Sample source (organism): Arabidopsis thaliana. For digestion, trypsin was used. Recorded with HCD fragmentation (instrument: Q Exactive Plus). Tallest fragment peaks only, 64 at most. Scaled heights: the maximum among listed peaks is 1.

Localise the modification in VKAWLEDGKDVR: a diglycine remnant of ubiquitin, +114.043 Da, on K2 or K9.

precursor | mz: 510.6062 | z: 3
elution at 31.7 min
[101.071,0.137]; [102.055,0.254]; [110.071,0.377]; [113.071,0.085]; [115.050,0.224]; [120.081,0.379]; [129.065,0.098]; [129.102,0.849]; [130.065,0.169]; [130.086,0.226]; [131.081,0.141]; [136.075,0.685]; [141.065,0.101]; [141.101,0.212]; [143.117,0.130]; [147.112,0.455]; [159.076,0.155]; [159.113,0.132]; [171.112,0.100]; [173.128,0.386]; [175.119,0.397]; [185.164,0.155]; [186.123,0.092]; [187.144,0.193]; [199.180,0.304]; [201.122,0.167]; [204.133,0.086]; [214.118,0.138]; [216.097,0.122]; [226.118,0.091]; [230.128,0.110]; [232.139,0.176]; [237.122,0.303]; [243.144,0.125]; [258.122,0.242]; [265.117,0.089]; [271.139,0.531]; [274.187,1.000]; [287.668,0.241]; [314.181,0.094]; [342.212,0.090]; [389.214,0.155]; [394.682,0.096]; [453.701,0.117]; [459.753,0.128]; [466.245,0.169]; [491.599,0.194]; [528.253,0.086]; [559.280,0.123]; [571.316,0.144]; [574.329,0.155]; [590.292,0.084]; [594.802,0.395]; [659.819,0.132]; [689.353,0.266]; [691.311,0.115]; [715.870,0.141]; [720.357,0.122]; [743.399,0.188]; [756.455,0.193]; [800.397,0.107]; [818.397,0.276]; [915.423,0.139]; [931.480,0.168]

Localization to K2 is in line with y10++ at 594.802, y6 at 689.353 and y7 at 818.397; localization to K9 is not. The modification lies on K2, hence VK[GG]AWLEDGKDVR.

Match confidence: confident, 99%
Peaks accounted for:
E immonium: 102.055
y1: 175.119
y2: 274.187
y5++: 287.668
b2: 342.212
y3: 389.214
y8++: 466.245
y9++: 559.280
y5: 574.329
y10++: 594.802
y6: 689.353
y11++: 715.870
y7: 818.397
y8: 931.480